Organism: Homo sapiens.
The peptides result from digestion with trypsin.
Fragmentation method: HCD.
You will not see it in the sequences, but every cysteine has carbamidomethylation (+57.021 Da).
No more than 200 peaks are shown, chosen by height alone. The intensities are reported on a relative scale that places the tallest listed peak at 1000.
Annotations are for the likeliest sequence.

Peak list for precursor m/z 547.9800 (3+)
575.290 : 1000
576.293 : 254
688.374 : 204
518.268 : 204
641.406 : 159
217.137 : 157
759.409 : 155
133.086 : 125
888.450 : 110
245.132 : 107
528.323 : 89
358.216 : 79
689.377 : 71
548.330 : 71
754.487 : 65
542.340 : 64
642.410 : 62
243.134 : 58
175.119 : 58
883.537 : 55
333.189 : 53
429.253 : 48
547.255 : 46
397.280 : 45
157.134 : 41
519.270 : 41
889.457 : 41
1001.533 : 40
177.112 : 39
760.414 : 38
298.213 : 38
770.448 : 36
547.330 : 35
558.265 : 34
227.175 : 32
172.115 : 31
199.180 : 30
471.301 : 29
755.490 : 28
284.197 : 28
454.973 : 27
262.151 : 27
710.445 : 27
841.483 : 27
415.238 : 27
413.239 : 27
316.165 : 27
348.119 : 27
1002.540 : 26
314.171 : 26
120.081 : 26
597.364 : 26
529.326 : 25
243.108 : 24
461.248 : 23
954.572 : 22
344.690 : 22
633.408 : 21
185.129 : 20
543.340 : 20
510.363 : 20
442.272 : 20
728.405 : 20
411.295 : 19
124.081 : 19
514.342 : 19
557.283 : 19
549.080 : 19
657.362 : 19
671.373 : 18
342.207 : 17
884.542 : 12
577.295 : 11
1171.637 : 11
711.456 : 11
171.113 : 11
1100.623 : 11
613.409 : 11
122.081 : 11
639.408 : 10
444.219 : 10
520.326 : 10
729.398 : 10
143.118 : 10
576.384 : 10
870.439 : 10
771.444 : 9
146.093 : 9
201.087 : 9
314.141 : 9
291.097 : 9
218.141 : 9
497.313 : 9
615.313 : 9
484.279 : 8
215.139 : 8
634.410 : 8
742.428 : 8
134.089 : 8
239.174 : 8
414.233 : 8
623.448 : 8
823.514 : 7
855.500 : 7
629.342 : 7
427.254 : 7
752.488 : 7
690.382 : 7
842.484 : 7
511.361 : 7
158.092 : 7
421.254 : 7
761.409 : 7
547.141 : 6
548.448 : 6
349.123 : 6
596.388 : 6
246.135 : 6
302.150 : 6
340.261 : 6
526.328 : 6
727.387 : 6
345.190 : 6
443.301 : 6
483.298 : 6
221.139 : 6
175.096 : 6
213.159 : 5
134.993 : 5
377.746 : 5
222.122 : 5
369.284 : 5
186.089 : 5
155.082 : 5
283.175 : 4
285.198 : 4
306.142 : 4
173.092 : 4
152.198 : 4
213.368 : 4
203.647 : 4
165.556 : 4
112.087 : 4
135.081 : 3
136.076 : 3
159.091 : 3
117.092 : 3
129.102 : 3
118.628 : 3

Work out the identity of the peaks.
175.12 (y1 +R), 262.15 (y2 +S), 333.19 (y3 +A), 461.25 (y4 +Q), 518.27 (y5 +G), 575.29 (y6 +G), 688.37 (y7 +I), 344.69 (y7^2), 759.41 (y8 +A), 888.45 (y9 +E), 1001.53 (y10 +L), 1171.64 (y12 +AV), 245.13 (b2 +ML), 358.22 (b3 +L), 471.30 (b4 +I), 542.34 (b5 +A), 641.41 (b6 +V), 754.49 (b7 +L), 883.54 (b8 +E), 954.57 (b9 +A), 158.09 (y1-NH3), 316.17 (y3-NH3), 444.22 (y4-NH3), 222.12 (y4-H2O^2), 557.28 (y6-H2O), 558.27 (y6-NH3), 870.44 (y9-H2O), 217.14 (a2), 514.34 (a5), 613.41 (a6), 143.12 (internal AV-CO), 157.13 (internal IA-CO), 171.11 (internal AV), 173.09 (internal EA-CO), 185.13 (internal IA), 186.09 (internal GQ), 199.18 (internal LL-CO), 201.09 (internal EA), 213.16 (internal VL), 215.14 (internal LE-CO), 227.18 (internal LL), 243.11 (internal GGQ), 243.13 (internal LE), 284.20 (internal IAV), 298.21 (internal LIA), 314.17 (internal LEA), 340.26 (internal LLI), 397.28 (internal LIAV), 411.30 (internal LLIA), 413.24 (internal AVLE), 427.25 (internal LEAI), 112.09 (R-NH3 immonium), 218.14 (a2+i), 246.14 (b2+i), 285.20 (internal IAV+i), 345.19 (y7^2+i), 519.27 (y5+i), 543.34 (b5+i), 576.29 (y6+i), 577.30 (y6+2i), 642.41 (b6+i), 689.38 (y7+i), 690.38 (y7+2i), 755.49 (b7+i), 760.41 (y8+i), 884.54 (b8+i), 889.46 (y9+i), 1002.54 (y10+i)

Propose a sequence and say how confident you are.
#1 MLLIAVLEAIGGQASR (fairly high, 90%)

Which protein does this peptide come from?
Importin-13 (IPO13, O94829), residues 864 to 879.

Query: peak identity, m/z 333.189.
Identity of m/z 333.189: y3 - the last 3 residues (ASR), charge 1+.

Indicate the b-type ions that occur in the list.
b2, b3, b4, b5, b6, b7, b8 and b9.

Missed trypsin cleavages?
Zero missed sites.